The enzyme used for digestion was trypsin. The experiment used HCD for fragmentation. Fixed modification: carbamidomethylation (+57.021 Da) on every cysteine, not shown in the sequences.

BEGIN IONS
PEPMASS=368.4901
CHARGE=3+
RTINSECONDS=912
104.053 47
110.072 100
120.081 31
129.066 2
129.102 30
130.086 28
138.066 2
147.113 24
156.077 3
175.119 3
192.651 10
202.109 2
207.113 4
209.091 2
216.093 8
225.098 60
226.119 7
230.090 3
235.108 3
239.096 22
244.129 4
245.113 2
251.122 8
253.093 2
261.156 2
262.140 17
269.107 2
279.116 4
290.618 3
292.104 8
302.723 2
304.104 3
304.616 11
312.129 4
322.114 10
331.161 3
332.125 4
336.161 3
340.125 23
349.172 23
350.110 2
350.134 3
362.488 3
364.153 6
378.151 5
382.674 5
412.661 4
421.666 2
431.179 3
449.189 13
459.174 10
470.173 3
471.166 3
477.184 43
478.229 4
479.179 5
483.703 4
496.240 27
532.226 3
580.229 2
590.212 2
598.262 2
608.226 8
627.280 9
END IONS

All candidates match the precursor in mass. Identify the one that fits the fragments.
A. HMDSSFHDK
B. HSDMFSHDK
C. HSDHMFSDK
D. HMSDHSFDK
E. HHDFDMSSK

Answer: C
Matching b and y ions: 7 for A, 9 for B, 16 for C, 10 for D and 4 for E.

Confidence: confident
Marked peaks:
147.113	y1
262.140	y2
349.172	y3
496.240	y4
627.280	y5
382.674	y6^2
483.703	y8^2
225.098	b2
340.125	b3
477.184	b4
239.096	b4^2
608.226	b5
304.616	b5^2
378.151	b6^2
421.666	b7^2
479.179	b8^2
129.102	y1-H2O
130.086	y1-NH3
244.129	y2-H2O
245.113	y2-NH3
331.161	y3-H2O
478.229	y4-H2O
431.179	y7-H2O^2
322.114	b3-H2O
459.174	b4-H2O
230.090	b4-H2O^2
590.212	b5-H2O
412.661	b7-H2O^2
470.173	b8-H2O^2
312.129	a3
449.189	a4
580.229	a5
362.488	precursor-H2O^3
207.113	int(FS-CO)
235.108	int(FS)
251.122	int(MF-CO)
253.093	int(DH)
269.107	int(HM)
279.116	int(MF)
332.125	int(FSD-H2O)
350.134	int(FSD)
471.166	int(SDHM)
104.053	M immonium
110.072	H immonium
120.081	F immonium